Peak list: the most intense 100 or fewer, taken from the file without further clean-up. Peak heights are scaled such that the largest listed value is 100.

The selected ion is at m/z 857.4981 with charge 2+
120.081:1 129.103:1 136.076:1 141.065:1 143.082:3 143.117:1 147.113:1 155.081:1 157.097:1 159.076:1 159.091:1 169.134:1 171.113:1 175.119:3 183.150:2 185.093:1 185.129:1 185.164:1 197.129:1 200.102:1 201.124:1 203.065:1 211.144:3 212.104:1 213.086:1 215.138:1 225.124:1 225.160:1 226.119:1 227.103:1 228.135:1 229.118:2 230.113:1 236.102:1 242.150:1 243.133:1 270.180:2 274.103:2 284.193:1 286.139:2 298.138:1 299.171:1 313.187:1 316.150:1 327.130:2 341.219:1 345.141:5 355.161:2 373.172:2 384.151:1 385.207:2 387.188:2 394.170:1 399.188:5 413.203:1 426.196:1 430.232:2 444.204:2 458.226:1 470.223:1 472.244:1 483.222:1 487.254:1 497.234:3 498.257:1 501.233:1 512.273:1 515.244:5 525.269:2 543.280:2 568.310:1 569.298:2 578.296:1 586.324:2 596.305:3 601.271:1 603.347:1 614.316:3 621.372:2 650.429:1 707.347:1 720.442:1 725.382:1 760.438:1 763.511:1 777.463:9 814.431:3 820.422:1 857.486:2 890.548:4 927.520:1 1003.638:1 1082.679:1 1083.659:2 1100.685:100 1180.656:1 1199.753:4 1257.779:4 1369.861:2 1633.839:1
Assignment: AASDLGVPLIGVGLLYR
Chance of being right: 0.99
Formula: C79H132N20O22 | Calculated mass: 1712.9825 Da | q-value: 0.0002 | Protein: glycogen phosphorylase (malP, A0ABY3YXX4) | Taxon: Streptomyces rimosus | Observed mass: 1712.982 Da
Labelled peaks: 175.12: y(1) | 621.37: y(5) | 720.44: y(6) | 777.46: y(7) | 890.55: y(8) | 1003.64: y(9) | 1100.69: y(10) | 1199.75: y(11) | 1369.86: y(13) | 143.08: b(2) | 230.11: b(3) | 345.14: b(4) | 458.23: b(5) | 515.24: b(6) | 614.32: b(7) | 760.44: y(7)-NH3 | 1083.66: y(10)-NH3 | 212.10: b(3)-H2O | 327.13: b(4)-H2O | 497.23: b(6)-H2O | 596.31: b(7)-H2O | 430.23: a(5) | 487.25: a(6) | 586.32: a(7) | 129.10: internal GV-CO | 141.07: internal AS-H2O | 143.12: internal LG-CO | 157.10: internal GV | 159.08: internal AS | 169.13: internal VP-CO | 171.11: internal LG | 183.15: internal PL-CO | 197.13: internal VP | 201.12: internal DL-CO | 203.07: internal SD | 211.14: internal PL | 229.12: internal DL | 270.18: internal LGV | 274.10: internal ASD | 286.14: internal DLG | 298.14: internal SDL-H2O | 316.15: internal SDL | 373.17: internal SDLG | 385.21: internal DLGV | 387.19: internal ASDL | 136.08: imm Y

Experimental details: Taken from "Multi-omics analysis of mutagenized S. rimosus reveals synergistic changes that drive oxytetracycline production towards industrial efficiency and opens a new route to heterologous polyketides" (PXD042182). Origin (species): Streptomyces rimosus subsp. rimosus. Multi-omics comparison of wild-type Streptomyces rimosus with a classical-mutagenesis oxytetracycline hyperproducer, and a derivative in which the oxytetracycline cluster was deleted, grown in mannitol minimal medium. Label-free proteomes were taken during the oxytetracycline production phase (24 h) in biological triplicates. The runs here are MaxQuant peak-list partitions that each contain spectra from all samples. Experimental condition: material: cells. The enzyme used for digestion was trypsin. Instrument for these spectra: Q Exactive HF. The software merged each recognised isotope cluster into one peak at charge 1.